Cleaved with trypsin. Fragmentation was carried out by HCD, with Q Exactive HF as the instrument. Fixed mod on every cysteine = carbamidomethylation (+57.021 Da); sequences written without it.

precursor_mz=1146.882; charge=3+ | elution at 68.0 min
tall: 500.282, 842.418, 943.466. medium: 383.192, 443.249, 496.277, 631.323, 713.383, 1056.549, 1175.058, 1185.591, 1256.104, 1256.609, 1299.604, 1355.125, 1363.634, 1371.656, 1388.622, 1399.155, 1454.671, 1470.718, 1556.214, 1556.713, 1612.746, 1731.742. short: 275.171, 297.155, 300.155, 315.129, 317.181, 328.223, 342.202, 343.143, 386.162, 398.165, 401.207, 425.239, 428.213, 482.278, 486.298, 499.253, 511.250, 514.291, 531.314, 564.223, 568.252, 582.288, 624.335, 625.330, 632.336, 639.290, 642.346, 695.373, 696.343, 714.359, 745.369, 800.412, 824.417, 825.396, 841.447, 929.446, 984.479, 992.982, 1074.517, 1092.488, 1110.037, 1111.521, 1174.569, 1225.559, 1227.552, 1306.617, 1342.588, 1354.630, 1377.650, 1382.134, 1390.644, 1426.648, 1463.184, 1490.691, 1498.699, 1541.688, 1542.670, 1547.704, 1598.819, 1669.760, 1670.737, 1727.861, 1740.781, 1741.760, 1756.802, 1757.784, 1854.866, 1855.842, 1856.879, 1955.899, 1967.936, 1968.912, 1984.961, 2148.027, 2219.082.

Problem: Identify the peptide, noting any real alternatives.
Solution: TILDAQAQSYEAYQEEKVDAELTPNMPQAGK (confidence 0.99)

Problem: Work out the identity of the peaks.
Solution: y8+ at 842.42, y5+ at 500.28, y9+ at 943.47, y13+ at 1371.66, y25++ at 1399.16, y28++ isotope at 1556.71, y23++ at 1299.60, y10+ at 1056.55, y14+ at 1470.72, y24-NH3++ at 1355.13, b13+ at 1454.67, y11+ at 1185.59, y24++ at 1363.63, y6+ at 631.32, b4+ at 443.25, b7+ at 713.38, y28++ at 1556.21, y29++ at 1612.75, b5-H2O+ at 496.28, y27++ at 1498.70, b5+ at 514.29, y26++ at 1463.18, y20++ at 1110.04, b6+ at 642.35, internal LDAQ at 428.21, b7-H2O+ at 695.37, y8-NH3+ at 825.40, y15+ at 1598.82, y3+ at 275.17, y13-NH3+ at 1354.63, y25-NH3++ at 1390.64, y19++ at 1074.52, b6-H2O+ at 624.34, y16+ at 1727.86, internal LDA at 300.16, internal DAQ at 315.13, b3+ at 328.22, internal PNMPQA at 639.29, b8-NH3+ at 824.42, y18+ at 1984.96, internal PQA at 297.16, y28-NH3++ at 1547.70, y7+ at 745.37, internal PNMPQ at 568.25, y19+ at 2148.03, b17+ at 1968.91, b4-H2O+ at 425.24, y18-NH3++ at 984.48, y18-NH3+ at 1967.94, internal PNM at 343.14, b8+ at 841.45, internal ILD at 342.20, y18++ at 992.98, y20+ at 2219.08